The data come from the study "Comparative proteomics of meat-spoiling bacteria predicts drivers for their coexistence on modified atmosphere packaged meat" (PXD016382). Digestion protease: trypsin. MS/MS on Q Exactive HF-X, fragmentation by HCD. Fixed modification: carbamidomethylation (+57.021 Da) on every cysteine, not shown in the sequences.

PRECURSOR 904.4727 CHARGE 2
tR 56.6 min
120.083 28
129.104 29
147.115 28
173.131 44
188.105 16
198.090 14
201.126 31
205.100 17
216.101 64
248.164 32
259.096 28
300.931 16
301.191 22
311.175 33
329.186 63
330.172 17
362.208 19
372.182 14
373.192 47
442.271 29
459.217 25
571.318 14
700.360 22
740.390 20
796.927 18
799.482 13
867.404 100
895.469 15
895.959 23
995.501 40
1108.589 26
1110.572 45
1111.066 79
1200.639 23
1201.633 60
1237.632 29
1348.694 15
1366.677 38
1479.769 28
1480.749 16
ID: NTLLEEIKPMFDETK
How sure: 0.99
Modified residues: none; Formula: C80H130N18O27S; Calculated mass: 1806.9074 Da; Intensity explained: 62%; Bonds covered: 9 of 14; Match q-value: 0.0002; Observed mass: 1806.931 Da; Stretches of unproven order: N1-T2, P9-E13
Ion assignments: 120.083: immonium F | 129.104: y1-H2O | 147.115: y1 | 188.105: a2 | 198.090: b2-H2O | 216.101: b2 | 248.164: y2 | 259.096: internal EE | 301.191: a3 | 311.175: b3-H2O | 329.186: b3 | 372.182: internal LEE | 442.271: b4 | 571.318: b5 | 700.360: b6 | 740.390: y12++ | 796.927: y13++ | 867.404: y7 | 895.469: precursor-H2O++ | 895.959: precursor-NH3++ | 995.501: y8 | 1108.589: y9 | 1237.632: y10 | 1366.677: y11 | 1479.769: y12